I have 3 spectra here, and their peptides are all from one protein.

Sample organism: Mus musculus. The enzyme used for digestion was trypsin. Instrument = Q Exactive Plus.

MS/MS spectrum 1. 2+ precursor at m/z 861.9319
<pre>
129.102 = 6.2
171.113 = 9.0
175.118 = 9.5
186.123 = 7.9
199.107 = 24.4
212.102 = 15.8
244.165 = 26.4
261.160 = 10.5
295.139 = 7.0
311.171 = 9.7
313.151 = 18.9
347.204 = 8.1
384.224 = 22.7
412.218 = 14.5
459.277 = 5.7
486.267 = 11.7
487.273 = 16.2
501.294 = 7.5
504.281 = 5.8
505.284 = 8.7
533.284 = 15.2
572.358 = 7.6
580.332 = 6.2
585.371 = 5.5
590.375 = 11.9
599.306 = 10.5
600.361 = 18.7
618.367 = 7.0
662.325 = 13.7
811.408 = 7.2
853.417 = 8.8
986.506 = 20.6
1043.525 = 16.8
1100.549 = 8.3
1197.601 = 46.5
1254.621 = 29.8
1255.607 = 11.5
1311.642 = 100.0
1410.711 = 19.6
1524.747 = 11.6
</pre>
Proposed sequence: TPNVGGPGGPQVEWTAR, probability 0.99
Peak assignments: 171.113 a2, 175.118 y1, 199.107 b2, 212.102 internal-PN, 295.139 b3-18, 311.171 internal-PNV, 313.151 b3, 347.204 y3, 384.224 a4, 412.218 b4, 533.284 y4, 599.306 y11(2+), 662.325 y5, 811.408 y16(2+), 853.417 p-17(2+), 986.506 y8, 1043.525 y9, 1100.549 y10, 1197.601 y11, 1254.621 y12, 1311.642 y13, 1410.711 y14, 1524.747 y15

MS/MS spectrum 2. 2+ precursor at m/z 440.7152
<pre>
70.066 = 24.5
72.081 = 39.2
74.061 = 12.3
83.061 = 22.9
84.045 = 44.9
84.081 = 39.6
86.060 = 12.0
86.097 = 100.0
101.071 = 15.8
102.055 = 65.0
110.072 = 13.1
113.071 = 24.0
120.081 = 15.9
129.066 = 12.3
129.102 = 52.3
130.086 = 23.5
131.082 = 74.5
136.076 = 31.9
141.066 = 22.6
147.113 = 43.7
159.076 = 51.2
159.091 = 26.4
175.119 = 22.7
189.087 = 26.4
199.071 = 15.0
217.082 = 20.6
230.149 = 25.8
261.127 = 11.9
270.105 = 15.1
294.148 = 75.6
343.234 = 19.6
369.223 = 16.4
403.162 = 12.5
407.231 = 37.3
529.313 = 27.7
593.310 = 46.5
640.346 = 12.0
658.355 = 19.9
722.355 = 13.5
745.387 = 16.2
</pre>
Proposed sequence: ASEWLM(+15.99)K, probability 0.99
Peak assignments: 84.045 immonium E-18, 84.081 immonium K-17, 86.097 immonium L/I, 102.055 immonium E, 129.102 y1-18, 130.086 y1-17, 131.082 a2, 141.066 b2-18, 147.113 y1, 159.076 b2, 159.091 immonium W, 189.087 internal-SE-28, 199.071 internal-SE-18, 217.082 internal-SE, 230.149 y2-64, 261.127 internal-LM(+15.99), 270.105 b3-18, 294.148 y2, 343.234 y3-64, 403.162 internal-SEW, 407.231 y3, 529.313 y4-64, 593.310 y4, 658.355 y5-64, 722.355 y5, 745.387 y6-64

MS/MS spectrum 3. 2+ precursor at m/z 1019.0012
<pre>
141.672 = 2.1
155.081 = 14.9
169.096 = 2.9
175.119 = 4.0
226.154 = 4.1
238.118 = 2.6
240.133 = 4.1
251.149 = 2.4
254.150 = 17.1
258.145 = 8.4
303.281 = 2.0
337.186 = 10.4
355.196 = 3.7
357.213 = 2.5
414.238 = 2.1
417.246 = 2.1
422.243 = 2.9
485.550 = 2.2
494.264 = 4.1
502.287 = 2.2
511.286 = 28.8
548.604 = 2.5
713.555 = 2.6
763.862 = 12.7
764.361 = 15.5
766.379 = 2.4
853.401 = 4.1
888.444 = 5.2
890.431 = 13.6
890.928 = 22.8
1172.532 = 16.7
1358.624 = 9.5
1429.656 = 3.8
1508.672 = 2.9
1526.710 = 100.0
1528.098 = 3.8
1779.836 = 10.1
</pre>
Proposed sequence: KEPGVPASVSTMSYGELER, probability 0.99
Peak assignments: 155.081 internal-PG, 169.096 internal-PA, 175.119 y1, 240.133 b2-18, 254.150 internal-PGV, 258.145 b2, 337.186 b3-18, 355.196 b3, 417.246 y3, 494.264 b5-17, 511.286 b5, 763.862 y14(2+), 764.361 y14(2+)+i, 766.379 y6, 853.401 y7, 890.431 y17(2+), 890.928 y17(2+)+i, 1172.532 y10, 1358.624 y12, 1429.656 y13, 1526.710 y14, 1779.836 y17

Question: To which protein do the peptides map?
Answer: Myosin-14 (Myh14, Q6URW6).